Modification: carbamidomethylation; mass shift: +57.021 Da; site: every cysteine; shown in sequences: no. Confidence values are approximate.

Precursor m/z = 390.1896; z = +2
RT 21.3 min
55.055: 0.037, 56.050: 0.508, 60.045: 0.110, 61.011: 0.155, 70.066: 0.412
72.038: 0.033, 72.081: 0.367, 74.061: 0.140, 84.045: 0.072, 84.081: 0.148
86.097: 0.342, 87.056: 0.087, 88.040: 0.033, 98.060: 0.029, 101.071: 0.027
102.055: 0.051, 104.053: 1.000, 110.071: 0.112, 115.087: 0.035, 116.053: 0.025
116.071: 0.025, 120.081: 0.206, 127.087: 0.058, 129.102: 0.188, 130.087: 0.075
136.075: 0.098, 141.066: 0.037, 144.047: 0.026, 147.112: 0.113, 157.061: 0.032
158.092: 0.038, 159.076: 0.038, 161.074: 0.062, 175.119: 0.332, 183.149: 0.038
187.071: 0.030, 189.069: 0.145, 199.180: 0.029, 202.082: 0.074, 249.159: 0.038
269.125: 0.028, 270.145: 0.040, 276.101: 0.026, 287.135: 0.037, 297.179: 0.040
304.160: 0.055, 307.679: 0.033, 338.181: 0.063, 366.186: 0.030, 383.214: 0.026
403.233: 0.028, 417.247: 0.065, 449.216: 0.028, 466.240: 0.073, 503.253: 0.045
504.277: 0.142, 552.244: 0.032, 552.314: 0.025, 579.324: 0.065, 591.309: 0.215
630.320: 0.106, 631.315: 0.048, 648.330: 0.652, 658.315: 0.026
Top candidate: MGSSIER
Estimated probability: 90%
Also possible: MGSSLER (5%)
These differ only by I and L, which have the same mass.
Modifications: none; Molecular formula: C30H54N10O12S; Theoretical neutral mass: 778.3643 Da; Intensity explained: 47%; Precursor neutral mass: 778.365 Da
Fragment annotation under the best match:
immonium M 104.053
y6 648.330
immonium L/I 86.097
y1 175.119
y5 591.309
b2 189.069
y4 504.277
immonium S 60.045
y6-H2O 630.320
immonium E-H2O 84.045
y3 417.247
a2 161.074
y2 304.160
immonium E 102.055
y1-NH3 158.092
y2-NH3 287.135
b3 276.101

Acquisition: organism=Mus musculus. Experimental condition: material: whole brain; genotype: microglia-specific Grb2 knockout (Cx3cr1-Cre Grb2 fl/fl); health: hydrocephalus. Protein cleavage by trypsin. Instrument = Q Exactive Plus; fragmentation = HCD.